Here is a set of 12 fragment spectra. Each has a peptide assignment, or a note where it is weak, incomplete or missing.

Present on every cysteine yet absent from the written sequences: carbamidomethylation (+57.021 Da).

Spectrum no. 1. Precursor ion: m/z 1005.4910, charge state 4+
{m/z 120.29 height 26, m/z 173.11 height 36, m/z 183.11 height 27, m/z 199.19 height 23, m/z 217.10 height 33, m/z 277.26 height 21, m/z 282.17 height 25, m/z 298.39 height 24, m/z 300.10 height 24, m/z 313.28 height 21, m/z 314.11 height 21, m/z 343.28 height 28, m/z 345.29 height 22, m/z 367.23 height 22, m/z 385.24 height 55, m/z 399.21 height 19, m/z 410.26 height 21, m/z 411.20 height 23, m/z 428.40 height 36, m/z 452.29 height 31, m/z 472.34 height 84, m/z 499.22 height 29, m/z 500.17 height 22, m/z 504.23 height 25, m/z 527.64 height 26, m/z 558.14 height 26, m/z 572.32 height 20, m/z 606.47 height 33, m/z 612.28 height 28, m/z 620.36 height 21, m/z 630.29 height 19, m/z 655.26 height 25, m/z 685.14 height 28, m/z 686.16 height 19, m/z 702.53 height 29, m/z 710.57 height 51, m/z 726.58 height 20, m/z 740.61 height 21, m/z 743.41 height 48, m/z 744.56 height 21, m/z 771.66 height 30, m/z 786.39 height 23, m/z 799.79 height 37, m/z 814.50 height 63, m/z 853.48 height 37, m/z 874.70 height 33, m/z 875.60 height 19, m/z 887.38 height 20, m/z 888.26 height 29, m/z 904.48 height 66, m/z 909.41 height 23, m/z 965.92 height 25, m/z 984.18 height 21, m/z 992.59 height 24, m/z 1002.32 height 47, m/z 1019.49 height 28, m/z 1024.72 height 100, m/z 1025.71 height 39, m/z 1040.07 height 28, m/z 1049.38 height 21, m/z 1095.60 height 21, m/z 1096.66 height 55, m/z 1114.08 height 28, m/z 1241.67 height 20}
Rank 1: TDSLTGEDSLLDCSLLSNPTADLLDEFAPIALSASTHK selected as M+1
Confidence in the match: likely
Also possible: TDSLTGEDSLLDCSLLSN(+0.98)PTADLLDEFAPIALSASTHK - long shot
The extra dalton could be deamidation or an isotope peak.
Labelled peaks, assuming the first: 199.19 (b2-H2O), 217.10 (b2), 367.23 (y3-H2O), 385.24 (y3), 399.21 (b4-H2O), 472.34 (y4), 630.29 (y6), 743.41 (y7), 744.56 (y7 iso1), 814.50 (y8), 904.48 (b17++), 1019.49 (b10), 1024.72 (y10), 1025.71 (y10 iso1), 1040.07 (y20-H2O++), 1049.38 (y20++), 1095.60 (y11)

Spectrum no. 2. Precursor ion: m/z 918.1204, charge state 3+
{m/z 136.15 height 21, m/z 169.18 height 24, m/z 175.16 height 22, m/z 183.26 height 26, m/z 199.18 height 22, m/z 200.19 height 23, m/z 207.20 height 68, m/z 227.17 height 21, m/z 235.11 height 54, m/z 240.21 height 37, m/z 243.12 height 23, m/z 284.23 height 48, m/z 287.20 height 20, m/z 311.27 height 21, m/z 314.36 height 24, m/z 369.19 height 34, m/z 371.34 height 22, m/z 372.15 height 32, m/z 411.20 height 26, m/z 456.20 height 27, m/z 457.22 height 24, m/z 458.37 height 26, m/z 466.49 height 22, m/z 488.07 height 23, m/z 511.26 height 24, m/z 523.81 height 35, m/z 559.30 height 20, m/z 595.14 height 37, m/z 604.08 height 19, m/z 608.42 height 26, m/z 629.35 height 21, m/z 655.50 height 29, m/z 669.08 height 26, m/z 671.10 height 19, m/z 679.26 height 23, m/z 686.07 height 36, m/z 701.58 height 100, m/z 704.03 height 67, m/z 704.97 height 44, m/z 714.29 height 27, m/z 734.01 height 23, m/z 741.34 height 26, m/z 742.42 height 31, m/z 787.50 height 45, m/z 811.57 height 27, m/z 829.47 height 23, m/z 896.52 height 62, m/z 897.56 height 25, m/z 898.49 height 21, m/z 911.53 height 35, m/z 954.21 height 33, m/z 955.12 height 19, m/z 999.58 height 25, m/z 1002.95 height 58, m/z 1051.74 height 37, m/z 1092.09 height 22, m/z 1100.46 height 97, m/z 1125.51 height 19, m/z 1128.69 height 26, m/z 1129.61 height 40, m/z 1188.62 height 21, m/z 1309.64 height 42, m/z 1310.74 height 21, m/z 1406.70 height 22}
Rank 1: SFLGSPAAMSPADLPPSTQPLTEGSHR selected as M+1
Confidence in the match: very likely
Also possible: none
Chemical formula: C119H187N33O40S | Monoisotopic mass: 2750.3334 Da | Bonds covered: 9 of 26 | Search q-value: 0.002
Labelled peaks: 175.16 (y1), 200.19 (y3++), 207.20 (a2), 235.11 (b2), 456.20 (y4), 559.30 (b12++), 655.50 (y12++), 704.03 (y13++), 896.52 (y8), 897.56 (y8 iso1), 1125.51 (y10), 1309.64 (y12), 1310.74 (y12 iso1), 1406.70 (y13)

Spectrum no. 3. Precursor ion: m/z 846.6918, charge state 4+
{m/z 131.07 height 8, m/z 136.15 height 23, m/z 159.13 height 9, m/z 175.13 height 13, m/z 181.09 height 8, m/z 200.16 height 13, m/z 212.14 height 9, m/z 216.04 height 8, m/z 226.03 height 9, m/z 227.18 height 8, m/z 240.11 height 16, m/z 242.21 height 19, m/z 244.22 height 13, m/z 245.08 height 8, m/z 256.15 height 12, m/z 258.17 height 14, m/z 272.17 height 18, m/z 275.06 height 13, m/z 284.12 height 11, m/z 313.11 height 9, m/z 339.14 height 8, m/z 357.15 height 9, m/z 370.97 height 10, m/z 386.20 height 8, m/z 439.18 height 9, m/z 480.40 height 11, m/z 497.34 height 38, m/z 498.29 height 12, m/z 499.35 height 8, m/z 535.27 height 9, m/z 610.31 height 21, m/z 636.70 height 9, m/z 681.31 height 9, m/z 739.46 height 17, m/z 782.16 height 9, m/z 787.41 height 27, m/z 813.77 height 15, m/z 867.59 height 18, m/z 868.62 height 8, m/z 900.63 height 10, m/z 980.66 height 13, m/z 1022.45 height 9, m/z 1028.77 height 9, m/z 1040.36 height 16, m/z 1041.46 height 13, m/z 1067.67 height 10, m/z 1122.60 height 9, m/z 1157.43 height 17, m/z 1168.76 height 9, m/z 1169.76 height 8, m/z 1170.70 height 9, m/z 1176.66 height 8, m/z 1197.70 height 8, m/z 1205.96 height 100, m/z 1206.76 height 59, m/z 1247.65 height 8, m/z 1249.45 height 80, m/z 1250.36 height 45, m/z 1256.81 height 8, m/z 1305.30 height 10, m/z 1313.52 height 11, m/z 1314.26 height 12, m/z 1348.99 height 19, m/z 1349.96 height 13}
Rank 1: GSLQDSVAQSPAYSRPLPCLSTSLQEIPKPR selected as M+1
Confidence in the match: near certain
Also possible: none
Chemical formula: C146H240N42O48S | Monoisotopic mass: 3381.7351 Da | Bonds covered: 16 of 30 | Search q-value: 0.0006
Labelled peaks: 136.15 (imm. Y), 175.13 (y1), 240.11 (b3-H2O), 258.17 (b3), 272.17 (y2), 386.20 (b4), 497.34 (y4), 498.29 (y4 iso1), 610.31 (y5), 739.46 (y6), 867.59 (y7), 868.62 (y7 iso1), 980.66 (y8), 1040.36 (y18++), 1067.67 (y9), 1157.43 (y20++), 1168.76 (y10), 1169.76 (y10 iso1), 1205.96 (y21++), 1249.45 (y22++), 1313.52 (y23++ or b25-H2O++), 1348.99 (y24++)

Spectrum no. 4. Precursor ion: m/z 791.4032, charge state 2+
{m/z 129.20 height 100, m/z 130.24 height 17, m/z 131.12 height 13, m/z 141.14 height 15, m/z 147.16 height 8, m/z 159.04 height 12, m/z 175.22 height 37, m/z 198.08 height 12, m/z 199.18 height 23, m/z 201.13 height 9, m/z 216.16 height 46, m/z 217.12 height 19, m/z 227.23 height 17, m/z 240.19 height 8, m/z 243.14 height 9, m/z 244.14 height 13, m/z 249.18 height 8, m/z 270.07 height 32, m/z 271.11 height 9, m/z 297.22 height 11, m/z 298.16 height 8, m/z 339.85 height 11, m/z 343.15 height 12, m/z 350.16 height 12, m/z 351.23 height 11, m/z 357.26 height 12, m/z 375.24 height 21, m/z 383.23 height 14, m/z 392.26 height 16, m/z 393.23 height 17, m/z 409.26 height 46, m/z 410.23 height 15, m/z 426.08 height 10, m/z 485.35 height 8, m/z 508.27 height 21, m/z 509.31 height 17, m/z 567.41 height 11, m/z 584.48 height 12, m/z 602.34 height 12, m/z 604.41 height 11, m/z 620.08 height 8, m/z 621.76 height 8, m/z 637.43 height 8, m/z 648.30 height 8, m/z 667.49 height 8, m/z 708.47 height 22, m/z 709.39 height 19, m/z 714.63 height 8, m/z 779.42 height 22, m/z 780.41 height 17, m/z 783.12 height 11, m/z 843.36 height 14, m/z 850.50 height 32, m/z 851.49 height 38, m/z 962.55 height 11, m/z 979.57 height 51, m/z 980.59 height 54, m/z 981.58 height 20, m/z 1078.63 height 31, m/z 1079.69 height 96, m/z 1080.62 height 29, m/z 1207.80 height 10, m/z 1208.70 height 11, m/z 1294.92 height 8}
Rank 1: GTESKVEAAAEVPHR selected as M+1
Confidence in the match: near certain
Also possible: none
Chemical formula: C66H109N21O24 | Monoisotopic mass: 1579.7954 Da | Bonds covered: 11 of 14 | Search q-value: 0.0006
Labelled peaks: 141.14 (b2-H2O), 159.04 (b2), 175.22 (y1), 357.26 (b4-H2O), 375.24 (b4), 392.26 (y3-NH3), 409.26 (y3), 410.23 (y3 iso1), 426.08 (y8++), 485.35 (b5-H2O), 508.27 (y4), 602.34 (b6), 637.43 (y5), 708.47 (y6), 779.42 (y7), 850.50 (y8), 962.55 (y9-NH3), 979.57 (y9), 1078.63 (y10)

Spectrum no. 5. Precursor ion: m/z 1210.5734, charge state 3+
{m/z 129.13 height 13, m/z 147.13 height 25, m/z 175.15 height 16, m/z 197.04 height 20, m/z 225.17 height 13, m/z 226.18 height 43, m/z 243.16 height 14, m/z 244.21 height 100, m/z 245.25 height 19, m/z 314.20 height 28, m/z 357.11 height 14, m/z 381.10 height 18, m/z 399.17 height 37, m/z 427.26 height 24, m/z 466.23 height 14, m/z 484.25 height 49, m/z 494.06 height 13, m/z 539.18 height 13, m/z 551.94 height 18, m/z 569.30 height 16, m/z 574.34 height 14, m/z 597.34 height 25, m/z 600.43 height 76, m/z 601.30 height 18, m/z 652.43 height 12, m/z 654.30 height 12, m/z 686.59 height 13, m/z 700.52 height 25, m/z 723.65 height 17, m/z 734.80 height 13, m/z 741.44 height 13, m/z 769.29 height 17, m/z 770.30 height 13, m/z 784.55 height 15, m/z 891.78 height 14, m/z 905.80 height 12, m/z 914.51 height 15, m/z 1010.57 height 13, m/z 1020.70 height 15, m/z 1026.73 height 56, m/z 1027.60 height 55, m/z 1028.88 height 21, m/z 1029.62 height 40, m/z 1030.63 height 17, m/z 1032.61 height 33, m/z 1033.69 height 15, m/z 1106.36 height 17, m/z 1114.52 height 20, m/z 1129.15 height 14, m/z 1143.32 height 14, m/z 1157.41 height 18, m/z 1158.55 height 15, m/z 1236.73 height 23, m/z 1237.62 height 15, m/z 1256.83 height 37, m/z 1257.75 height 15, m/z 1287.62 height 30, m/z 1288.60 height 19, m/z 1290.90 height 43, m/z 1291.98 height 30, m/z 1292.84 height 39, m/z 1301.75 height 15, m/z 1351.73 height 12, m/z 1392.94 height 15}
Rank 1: SDSHGLGSSLTDSSSPGVGASCRPSSQPIMSQNLPK selected as M+1
Confidence in the match: very likely
Also possible: none
Chemical formula: C147H242N46O57S2 | Monoisotopic mass: 3627.6893 Da | Bonds covered: 10 of 35 | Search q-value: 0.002
Labelled peaks: 129.13 (y1-H2O), 147.13 (y1), 175.15 (a2), 226.18 (y2-H2O), 244.21 (y2), 399.17 (a4), 427.26 (b4), 466.23 (b5-H2O), 484.25 (b5), 569.30 (a6), 597.34 (b6), 654.30 (b7), 686.59 (y19+++ or y6), 741.44 (b8), 1010.57 (y9-NH3), 1027.60 (y9), 1106.36 (y21++), 1236.73 (y24++), 1292.84 (b27-H2O++), 1301.75 (b27++)

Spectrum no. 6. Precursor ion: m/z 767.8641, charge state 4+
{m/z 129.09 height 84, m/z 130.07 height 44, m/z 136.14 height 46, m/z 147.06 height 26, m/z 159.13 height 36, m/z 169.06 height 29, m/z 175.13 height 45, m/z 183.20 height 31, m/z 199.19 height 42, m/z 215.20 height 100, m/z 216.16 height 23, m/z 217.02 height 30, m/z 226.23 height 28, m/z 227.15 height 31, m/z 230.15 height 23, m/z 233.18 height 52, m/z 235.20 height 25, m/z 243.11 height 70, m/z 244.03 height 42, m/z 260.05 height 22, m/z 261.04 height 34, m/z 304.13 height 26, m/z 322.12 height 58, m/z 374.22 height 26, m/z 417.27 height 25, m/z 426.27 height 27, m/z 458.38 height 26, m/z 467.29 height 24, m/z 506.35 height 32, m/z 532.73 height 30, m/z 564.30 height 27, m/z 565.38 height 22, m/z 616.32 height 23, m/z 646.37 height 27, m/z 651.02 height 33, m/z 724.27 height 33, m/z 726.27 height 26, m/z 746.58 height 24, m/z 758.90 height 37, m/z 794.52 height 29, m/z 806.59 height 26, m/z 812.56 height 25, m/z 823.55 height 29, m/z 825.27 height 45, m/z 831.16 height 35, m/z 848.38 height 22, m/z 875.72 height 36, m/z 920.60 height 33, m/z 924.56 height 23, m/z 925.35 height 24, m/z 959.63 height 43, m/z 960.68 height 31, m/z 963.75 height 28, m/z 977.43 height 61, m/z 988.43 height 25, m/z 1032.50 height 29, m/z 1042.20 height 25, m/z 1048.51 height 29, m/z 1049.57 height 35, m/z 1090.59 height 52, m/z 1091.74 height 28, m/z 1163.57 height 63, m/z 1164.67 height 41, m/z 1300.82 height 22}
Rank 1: LEMEENQLKSEMQDAKDQNELLEFR selected as M+1
Confidence in the match: very likely
Also possible: none
Chemical formula: C128H207N35O48S2 | Monoisotopic mass: 3066.4274 Da | Bonds covered: 12 of 24 | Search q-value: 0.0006
Labelled peaks: 175.13 (y1), 215.20 (a2), 226.23 (y3++), 243.11 (b2), 304.13 (y2-H2O), 322.12 (y2), 374.22 (b3), 564.30 (y4), 646.37 (y10++), 794.52 (y13-H2O++), 806.59 (y6), 920.60 (y7), 924.56 (y15-H2O++), 977.43 (y16++), 1048.51 (y8), 1163.57 (y9), 1164.67 (y9 iso1)

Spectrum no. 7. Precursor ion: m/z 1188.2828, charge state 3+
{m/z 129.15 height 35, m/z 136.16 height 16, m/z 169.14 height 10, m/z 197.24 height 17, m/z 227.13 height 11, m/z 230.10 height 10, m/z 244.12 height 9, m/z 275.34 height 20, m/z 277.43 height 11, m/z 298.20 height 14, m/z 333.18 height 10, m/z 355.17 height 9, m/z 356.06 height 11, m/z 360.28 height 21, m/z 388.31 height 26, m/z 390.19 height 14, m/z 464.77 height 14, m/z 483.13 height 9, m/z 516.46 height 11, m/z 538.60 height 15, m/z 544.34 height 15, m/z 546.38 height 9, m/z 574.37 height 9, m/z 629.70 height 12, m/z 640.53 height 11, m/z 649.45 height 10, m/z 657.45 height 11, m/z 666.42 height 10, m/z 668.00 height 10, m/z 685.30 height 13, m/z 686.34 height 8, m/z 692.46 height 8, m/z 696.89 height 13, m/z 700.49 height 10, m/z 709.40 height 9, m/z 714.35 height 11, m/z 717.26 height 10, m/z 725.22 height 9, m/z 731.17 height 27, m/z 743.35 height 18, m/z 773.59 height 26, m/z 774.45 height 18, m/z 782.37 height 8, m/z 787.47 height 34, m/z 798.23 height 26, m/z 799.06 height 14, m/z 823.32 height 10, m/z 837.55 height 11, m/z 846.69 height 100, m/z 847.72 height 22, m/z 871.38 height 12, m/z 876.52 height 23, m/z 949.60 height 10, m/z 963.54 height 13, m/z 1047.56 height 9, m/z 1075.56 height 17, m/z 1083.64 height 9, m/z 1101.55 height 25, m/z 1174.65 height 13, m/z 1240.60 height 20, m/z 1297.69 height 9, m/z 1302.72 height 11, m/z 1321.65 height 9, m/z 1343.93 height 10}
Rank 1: ATKSPEEGAETPVYLALLPPGAEGPHGQFVQDKK selected as M+1
Confidence in the match: very likely
Also possible: none
Chemical formula: C160H249N41O51 | Monoisotopic mass: 3560.8151 Da | Bonds covered: 12 of 33 | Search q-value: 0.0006
Labelled peaks: 129.15 (y1-H2O), 136.16 (imm. Y), 275.34 (y2), 360.28 (a4), 388.31 (b4), 390.19 (y3), 649.45 (b13++), 731.17 (b14++), 743.35 (b7), 782.37 (b8-H2O), 787.47 (b15++), 846.69 (y16++), 871.38 (b9), 949.60 (y8), 1101.55 (b11), 1240.60 (y11), 1297.69 (b13)

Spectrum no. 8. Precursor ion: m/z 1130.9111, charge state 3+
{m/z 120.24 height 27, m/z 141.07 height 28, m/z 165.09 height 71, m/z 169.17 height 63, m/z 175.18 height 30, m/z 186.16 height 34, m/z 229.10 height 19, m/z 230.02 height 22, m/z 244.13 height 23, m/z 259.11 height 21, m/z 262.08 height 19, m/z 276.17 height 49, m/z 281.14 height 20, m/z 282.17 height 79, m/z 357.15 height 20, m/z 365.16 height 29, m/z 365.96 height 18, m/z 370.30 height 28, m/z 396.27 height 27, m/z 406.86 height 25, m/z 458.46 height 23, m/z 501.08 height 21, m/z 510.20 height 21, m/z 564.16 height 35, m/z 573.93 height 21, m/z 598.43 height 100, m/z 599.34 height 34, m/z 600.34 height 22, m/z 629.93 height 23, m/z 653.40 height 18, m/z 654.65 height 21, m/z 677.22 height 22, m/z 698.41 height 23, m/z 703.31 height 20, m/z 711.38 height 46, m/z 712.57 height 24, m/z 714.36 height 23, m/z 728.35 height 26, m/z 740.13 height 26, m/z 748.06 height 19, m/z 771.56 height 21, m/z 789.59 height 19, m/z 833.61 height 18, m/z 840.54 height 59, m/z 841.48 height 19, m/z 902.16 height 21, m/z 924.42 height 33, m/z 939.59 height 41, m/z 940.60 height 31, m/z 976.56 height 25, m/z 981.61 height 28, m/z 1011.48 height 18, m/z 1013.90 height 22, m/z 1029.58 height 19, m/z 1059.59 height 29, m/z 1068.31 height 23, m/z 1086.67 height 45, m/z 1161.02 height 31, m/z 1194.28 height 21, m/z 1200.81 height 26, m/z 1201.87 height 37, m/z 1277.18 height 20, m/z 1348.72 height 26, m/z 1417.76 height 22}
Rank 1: FQPALLDLSTVEDHNAQYFN(+0.98)FVELPAAALR
Confidence in the match: likely
Also possible: FQPALLDLSTVEDHNAQYFNFVELPAAALR selected as M+1 - long shot
The extra dalton could be deamidation or an isotope peak.
Labelled peaks, assuming the first: 175.18 (y1), 259.11 (b2-NH3), 276.17 (b2), 598.43 (y6), 599.34 (y6 iso1), 653.40 (b6-NH3), 711.38 (y7), 712.57 (y7 iso1), 840.54 (y8), 841.48 (y8 iso1), 939.59 (y9), 981.61 (y17++), 1086.67 (y10 or b10), 1201.87 (y11), 1348.72 (y12), 1417.76 (y25++)

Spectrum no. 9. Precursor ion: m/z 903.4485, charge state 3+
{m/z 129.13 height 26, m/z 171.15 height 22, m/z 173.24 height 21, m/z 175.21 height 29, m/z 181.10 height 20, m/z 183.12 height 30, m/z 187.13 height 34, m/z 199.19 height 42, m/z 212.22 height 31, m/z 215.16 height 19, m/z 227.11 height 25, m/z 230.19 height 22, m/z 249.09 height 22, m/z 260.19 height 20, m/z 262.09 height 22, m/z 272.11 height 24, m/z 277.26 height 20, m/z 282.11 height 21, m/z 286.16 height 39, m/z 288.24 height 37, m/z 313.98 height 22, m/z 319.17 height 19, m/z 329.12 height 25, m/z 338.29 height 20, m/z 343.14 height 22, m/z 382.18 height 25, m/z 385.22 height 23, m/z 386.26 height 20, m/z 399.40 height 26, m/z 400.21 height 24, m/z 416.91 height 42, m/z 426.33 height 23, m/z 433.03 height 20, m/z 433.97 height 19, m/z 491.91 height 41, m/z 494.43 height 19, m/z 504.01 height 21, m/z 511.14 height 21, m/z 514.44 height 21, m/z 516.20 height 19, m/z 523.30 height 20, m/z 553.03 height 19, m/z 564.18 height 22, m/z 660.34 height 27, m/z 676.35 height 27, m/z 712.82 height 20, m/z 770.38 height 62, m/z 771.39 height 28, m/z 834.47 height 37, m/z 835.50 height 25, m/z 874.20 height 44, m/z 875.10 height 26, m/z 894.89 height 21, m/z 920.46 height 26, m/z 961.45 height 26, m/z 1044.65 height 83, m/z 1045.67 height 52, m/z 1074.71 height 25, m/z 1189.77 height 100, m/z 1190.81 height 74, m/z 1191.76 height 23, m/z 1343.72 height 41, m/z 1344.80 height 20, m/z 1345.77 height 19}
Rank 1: EFGDLLVDNM(+15.99)DVPTTPLSAYQIPR selected as M+1
Confidence in the match: likely
Also possible: none
Labelled peaks: 175.21 (y1), 249.09 (a2), 272.11 (y2), 277.26 (b2), 385.22 (y3), 676.35 (y5), 834.47 (y7), 835.50 (y7 iso1), 1044.65 (y9), 1045.67 (y9 iso1), 1343.72 (y12), 1344.80 (y12 iso1)

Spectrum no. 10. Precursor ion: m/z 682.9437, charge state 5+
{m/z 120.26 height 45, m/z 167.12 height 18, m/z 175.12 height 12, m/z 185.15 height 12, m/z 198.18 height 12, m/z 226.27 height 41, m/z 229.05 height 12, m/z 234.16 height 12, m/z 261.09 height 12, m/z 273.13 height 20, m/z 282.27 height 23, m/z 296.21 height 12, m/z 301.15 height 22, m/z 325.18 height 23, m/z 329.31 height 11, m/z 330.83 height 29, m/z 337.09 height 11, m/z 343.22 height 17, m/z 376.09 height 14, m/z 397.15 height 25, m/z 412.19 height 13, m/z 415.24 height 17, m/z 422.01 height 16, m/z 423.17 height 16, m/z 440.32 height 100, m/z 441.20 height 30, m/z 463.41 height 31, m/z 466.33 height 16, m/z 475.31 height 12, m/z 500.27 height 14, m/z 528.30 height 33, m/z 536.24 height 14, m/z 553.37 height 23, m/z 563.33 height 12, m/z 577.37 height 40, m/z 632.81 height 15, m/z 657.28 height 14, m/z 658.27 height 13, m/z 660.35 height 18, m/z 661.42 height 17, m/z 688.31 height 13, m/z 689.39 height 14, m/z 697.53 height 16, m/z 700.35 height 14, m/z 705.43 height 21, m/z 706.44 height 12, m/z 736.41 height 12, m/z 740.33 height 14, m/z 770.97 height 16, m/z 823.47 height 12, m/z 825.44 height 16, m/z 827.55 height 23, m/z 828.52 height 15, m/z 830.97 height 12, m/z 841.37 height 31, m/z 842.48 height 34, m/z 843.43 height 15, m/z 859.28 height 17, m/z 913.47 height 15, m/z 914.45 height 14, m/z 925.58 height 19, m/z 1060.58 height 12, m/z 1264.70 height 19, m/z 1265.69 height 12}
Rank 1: HYNLETTVPQVNNFVIFEGFFAHQHPPAR selected as M+1
Confidence in the match: very likely
Also possible: none
Chemical formula: C159H225N43O42 | Monoisotopic mass: 3408.6792 Da | Bonds covered: 16 of 28 | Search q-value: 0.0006
Labelled peaks: 120.26 (imm. F), 175.12 (y1), 273.13 (a2), 301.15 (b2), 329.31 (b5++), 343.22 (y3), 397.15 (b3-H2O), 415.24 (b3), 422.01 (y7++), 440.32 (y4), 441.20 (y4 iso1), 500.27 (a4), 528.30 (b4), 577.37 (y5), 657.28 (b5), 697.53 (y12++), 705.43 (y6), 706.44 (y6 iso1), 740.33 (b6-H2O), 770.97 (y13++), 825.44 (y7-NH3), 827.55 (y14++), 841.37 (b7-H2O), 842.48 (y7), 843.43 (y7 iso1), 913.47 (y8), 1060.58 (y9), 1264.70 (y11)

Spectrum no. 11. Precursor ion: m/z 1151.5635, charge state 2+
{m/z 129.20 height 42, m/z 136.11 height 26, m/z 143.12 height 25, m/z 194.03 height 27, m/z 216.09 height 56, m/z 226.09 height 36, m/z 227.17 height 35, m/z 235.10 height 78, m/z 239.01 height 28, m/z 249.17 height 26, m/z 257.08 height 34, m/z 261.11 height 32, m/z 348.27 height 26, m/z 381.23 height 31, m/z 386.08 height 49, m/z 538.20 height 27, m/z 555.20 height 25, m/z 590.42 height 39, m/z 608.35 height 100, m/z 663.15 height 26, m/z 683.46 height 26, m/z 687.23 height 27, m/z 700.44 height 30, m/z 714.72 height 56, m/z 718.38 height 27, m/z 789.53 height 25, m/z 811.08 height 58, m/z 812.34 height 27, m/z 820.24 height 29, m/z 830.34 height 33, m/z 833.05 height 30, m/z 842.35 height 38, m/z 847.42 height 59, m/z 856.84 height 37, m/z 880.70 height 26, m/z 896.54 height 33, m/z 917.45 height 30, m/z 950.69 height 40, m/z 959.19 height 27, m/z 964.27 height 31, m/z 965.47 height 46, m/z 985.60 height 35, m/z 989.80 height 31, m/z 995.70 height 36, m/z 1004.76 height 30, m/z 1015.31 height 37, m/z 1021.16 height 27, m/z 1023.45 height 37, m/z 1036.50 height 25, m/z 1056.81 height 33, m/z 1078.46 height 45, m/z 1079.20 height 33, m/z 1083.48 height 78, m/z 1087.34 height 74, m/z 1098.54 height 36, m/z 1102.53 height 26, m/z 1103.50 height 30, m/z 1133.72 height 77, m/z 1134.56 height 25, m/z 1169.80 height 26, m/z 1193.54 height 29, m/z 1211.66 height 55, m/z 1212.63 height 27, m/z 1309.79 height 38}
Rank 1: STSQQGEEPQKTASPHPHLNK selected as M+1
Confidence in the match: near certain
Also possible: none
Chemical formula: C96H153N31O35 | Monoisotopic mass: 2300.1145 Da | Bonds covered: 6 of 20 | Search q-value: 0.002
Labelled peaks: 129.20 (y1-H2O), 261.11 (y2), 386.08 (b4-H2O), 590.42 (y5-H2O), 608.35 (y5), 700.44 (b7-H2O), 718.38 (b7), 830.34 (b8-NH3), 842.35 (y7), 847.42 (b8), 856.84 (y15++), 1021.16 (b19++)

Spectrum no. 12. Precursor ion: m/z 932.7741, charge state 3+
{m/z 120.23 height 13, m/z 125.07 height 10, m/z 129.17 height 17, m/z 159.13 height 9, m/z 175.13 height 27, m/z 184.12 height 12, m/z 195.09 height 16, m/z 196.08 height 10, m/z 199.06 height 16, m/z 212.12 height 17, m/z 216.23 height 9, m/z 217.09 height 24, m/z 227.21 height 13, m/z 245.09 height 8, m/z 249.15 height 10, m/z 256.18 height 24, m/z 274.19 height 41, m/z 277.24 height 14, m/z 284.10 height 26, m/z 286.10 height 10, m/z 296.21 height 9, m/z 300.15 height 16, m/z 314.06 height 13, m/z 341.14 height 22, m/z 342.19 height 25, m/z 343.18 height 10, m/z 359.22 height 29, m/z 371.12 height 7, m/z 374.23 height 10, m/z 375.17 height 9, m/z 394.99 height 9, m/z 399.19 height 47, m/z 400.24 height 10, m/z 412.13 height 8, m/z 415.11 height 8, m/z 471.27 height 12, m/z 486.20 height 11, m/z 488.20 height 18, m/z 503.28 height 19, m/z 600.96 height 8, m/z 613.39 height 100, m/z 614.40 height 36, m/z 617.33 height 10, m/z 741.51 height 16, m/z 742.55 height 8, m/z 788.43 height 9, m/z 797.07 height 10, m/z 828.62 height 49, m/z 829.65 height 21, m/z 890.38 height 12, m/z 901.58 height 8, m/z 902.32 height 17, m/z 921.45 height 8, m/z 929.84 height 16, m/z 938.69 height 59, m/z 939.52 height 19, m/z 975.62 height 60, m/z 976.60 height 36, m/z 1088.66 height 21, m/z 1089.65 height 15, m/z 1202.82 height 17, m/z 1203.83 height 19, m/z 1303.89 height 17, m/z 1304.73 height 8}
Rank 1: NPFEESSEPWDSSTNLFSKPIEVR selected as M+1
Confidence in the match: very likely
Also possible: NPFEESSEPWDSSTN(+0.98)LFSKPIEVR - long shot
The extra dalton could be deamidation or an isotope peak.
Chemical formula: C124H183N31O43 | Monoisotopic mass: 2794.3086 Da | Bonds covered: 16 of 23 | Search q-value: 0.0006
Labelled peaks, assuming the first: 120.23 (imm. F), 159.13 (imm. W), 175.13 (y1), 184.12 (a2), 195.09 (b2-NH3), 212.12 (b2), 256.18 (y2-H2O), 274.19 (y2), 341.14 (b3-H2O), 342.19 (b3-NH3), 359.22 (b3), 371.12 (y6++), 415.11 (y7++), 471.27 (b4-NH3), 488.20 (b4), 613.39 (y5), 614.40 (y5 iso1), 617.33 (b5), 741.51 (y6), 742.55 (y6 iso1), 797.07 (y14++), 828.62 (y7), 829.65 (y7 iso1), 890.38 (y15++), 902.32 (b8-H2O), 938.69 (y16++), 975.62 (y8), 976.60 (y8 iso1), 1088.66 (y9), 1089.65 (y9 iso1), 1202.82 (y10), 1303.89 (y11), 1304.73 (y11 iso1)

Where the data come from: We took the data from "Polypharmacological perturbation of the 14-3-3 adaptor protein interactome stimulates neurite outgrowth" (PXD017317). organism=Rattus norvegicus. The digest was prepared with trypsin. The measurements were made on Orbitrap Fusion. Fragment m/z values are accurate only to about 0.5.